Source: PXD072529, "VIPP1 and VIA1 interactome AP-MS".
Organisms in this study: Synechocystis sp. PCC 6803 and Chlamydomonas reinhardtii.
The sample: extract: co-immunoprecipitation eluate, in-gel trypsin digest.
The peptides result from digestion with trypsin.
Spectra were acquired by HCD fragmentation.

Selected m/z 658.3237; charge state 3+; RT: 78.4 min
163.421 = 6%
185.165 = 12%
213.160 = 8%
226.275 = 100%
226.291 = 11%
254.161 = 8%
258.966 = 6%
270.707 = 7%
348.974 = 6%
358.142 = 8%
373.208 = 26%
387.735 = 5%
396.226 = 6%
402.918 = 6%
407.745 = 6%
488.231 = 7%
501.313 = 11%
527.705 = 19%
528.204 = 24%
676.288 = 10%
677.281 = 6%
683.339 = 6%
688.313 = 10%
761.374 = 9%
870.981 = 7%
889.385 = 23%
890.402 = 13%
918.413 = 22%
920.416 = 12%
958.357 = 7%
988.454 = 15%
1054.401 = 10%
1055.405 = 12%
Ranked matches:
1. IVNSWATNVVSNAEDPEK - 0.90
PTMs: none | Formula: C85H133N23O31 | Theoretical neutral mass: 1971.9538 Da | Error: -2.3 ppm | Bond coverage: 6 of 17 | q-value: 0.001 | Protein: Chloroplast vesicle-inducing protein in plastids 1 (CHLRE_13g583550v5, Q66YD0) | Location: 47-64 | Protein's organism: Chlamydomonas reinhardtii | Observed mass: 1971.949 Da | Residues the ladder does not order: I1-V2, N3-V9, S11-N12, A13-E14, P16-K18
Peak annotations:
185.165	a2
213.160	b2
373.208	y3
396.226	b4-18
488.231	y4
688.313	y6
889.385	y8
988.454	y9